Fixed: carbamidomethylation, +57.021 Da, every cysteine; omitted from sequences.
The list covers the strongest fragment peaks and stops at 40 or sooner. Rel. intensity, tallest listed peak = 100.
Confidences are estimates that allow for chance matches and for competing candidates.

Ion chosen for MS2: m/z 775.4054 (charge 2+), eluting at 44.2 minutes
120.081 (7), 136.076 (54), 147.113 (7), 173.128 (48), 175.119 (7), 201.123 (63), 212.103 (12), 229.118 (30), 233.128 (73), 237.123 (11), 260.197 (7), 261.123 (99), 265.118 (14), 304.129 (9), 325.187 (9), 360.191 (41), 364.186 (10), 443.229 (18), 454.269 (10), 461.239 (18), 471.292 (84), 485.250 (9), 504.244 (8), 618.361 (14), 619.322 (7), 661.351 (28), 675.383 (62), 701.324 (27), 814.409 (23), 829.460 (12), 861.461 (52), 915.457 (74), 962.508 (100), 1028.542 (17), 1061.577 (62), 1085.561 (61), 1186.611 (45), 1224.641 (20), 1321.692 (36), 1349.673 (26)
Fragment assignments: 147.113 [y1+ +K], 260.197 [y2+ +L], 471.292 [y4+ +PN], 618.361 [y5+ +F], 675.383 [y6+ +G], 861.461 [y7+ +W], 962.508 [y8+ +T], 1061.577 [y9+ +V], 1224.641 [y10+ +Y], 1321.692 [y11+ +P], 661.351 [y11++], 229.118 [b2+ +VE], 454.269 [y4-NH3+], 201.123 [a2+], 212.103 [internal PN], 233.128 [internal PY-CO], 261.123 [internal PY], 325.187 [internal PNL], 360.191 [internal PYV], 364.186 [internal YVT], 461.239 [internal PYVT], 120.081 [F immonium], 136.076 [Y immonium]
Proposed sequence: VEPYVTWGFPNLK (99%)
Mods: none
Precursor error: -0.9 ppm
Protein match: Ribosomal protein uL30-like (RPL7L1, Q6DKI1)
Location: 143-155
Species: Homo sapiens
Observed mass: 1548.796 Da

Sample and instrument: In terms of species, the sample is from Homo sapiens. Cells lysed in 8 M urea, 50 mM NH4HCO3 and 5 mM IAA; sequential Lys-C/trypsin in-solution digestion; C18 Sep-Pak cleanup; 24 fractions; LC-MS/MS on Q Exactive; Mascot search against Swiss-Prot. Recorded for this sample: run type: fraction series; strain: Hep3B; material: cells; health: hepatocellular carcinoma; method: Q Exactive, data-dependent LC-MS/MS; fraction: fraction 15. Fragment ions were generated by HCD.